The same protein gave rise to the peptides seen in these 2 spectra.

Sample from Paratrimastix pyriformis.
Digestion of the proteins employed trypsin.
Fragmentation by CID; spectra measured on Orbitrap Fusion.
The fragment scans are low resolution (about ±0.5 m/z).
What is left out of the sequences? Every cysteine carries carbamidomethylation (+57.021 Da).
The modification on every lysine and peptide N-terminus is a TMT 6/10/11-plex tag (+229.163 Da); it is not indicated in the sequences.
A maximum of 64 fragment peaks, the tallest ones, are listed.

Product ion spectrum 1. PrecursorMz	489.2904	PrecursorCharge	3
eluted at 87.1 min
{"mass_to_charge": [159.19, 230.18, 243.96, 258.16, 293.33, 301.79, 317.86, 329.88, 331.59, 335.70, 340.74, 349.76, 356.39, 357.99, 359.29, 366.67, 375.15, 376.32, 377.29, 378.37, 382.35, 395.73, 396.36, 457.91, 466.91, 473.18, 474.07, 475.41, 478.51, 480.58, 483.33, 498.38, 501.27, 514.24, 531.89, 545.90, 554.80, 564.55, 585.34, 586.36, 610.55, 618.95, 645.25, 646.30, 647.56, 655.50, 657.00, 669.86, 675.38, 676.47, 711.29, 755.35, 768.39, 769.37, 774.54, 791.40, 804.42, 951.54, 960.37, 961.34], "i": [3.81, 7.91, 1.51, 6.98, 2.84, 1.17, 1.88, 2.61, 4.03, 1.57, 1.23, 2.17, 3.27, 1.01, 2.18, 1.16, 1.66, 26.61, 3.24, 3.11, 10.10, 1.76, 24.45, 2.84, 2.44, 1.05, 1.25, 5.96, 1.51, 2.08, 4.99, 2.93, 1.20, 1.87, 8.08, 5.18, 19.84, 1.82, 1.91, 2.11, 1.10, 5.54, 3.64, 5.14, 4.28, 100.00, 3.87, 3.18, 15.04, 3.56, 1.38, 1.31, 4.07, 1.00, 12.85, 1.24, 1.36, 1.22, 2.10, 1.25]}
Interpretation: ERFEWLK, very high
Annotation:
376.32,y1
396.36,b4 2+
554.80,y6 2+
675.38,y3
774.54,b4-NH3
258.16,b2 2+
159.19,immonium W
676.47,y3 isotope
377.29,y1 isotope
498.38,b2-NH3

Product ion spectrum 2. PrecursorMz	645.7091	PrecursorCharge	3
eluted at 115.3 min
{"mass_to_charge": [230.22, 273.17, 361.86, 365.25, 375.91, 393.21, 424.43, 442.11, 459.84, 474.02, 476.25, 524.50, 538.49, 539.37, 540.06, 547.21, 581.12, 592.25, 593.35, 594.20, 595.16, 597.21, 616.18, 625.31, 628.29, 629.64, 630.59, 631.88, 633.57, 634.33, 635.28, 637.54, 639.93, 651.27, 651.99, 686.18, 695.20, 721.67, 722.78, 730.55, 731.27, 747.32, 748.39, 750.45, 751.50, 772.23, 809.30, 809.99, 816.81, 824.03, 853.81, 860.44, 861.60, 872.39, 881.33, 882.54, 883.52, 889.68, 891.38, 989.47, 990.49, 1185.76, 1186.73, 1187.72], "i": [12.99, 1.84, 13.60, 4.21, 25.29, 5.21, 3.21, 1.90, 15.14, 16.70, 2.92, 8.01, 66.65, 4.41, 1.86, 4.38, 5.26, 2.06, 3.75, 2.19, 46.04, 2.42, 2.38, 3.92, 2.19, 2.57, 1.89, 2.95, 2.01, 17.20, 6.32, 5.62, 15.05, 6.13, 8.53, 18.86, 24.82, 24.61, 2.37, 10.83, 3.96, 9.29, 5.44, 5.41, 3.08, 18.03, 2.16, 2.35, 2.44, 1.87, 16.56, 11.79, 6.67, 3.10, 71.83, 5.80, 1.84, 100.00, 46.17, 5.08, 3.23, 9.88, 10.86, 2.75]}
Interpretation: YKPVEILSAWDR, very high
Annotation:
881.33,b11 2+
538.49,b5 2+
595.16,b6 2+
375.91,b2 2+
695.20,b8 2+
721.67,b9-H2O 2+
686.18,b8-H2O 2+
772.23,y11 2+
634.33,y5
474.02,b4 2+
639.93,precursor-H2O 3+
860.44,y7
730.55,b9 2+
1185.76,y10
747.32,y6
861.60,y7 isotope
635.28,y5 isotope
748.39,y6 isotope
750.45,b2
393.21,b1
989.47,y8
547.21,y4
593.35,y10 2+
990.49,y8 isotope
424.43,b3 2+
751.50,b2 isotope
476.25,y3

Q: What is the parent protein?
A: Trehalase (PAPYR_6111, A0ABQ8UFV5).

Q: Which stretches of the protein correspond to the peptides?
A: YKPVEILSAWDR (113-124), ERFEWLK (739-745).

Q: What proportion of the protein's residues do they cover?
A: Coverage by residue: 19 of 1071 (2%).